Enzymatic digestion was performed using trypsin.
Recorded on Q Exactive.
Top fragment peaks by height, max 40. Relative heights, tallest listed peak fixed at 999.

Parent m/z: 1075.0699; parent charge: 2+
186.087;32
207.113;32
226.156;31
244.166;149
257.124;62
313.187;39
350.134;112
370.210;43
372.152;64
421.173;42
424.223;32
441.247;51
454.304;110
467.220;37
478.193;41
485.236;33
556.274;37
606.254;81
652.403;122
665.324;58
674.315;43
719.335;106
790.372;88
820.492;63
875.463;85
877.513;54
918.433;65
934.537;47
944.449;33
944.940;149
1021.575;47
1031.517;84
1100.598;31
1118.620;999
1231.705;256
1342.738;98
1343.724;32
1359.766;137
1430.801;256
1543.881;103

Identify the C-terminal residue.
Lysine, K.

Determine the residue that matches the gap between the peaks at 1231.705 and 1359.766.
The distance between the peaks is 128.061, which fits the residue mass of glutamine (Q), 128.059.

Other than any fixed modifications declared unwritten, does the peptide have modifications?
No modification to report.

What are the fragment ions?
1118.620 y12
1430.801 y15
1231.705 y13
244.166 y2
1359.766 y14
652.403 y6
350.134 b3
454.304 y4
719.335 b7
1543.881 y16
1342.738 y14-NH3
790.372 b8
1031.517 b10
606.254 b6
918.433 b9
372.152 internal DAGQ
820.492 y8
257.124 internal AGQ
877.513 y9
441.247 internal QLAQ
934.537 y10
1021.575 y11
370.210 internal AGQL
421.173 b4
478.193 b5
313.187 internal QLA
186.087 internal GQ
207.113 a2
226.156 y2-H2O

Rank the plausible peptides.
* AYDAGQLAQLPSGGPAPTPLPK (confident, 99%)

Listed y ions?
y2, y4, y6, y8, y9, y10, y11, y12, y13, y14, y15 and y16.

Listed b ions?
b3, b4, b5, b6, b7, b8, b9 and b10.

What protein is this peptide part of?
DUF2760 domain-containing protein (MXAN_5321, Q1D1K2), residues 40 to 61.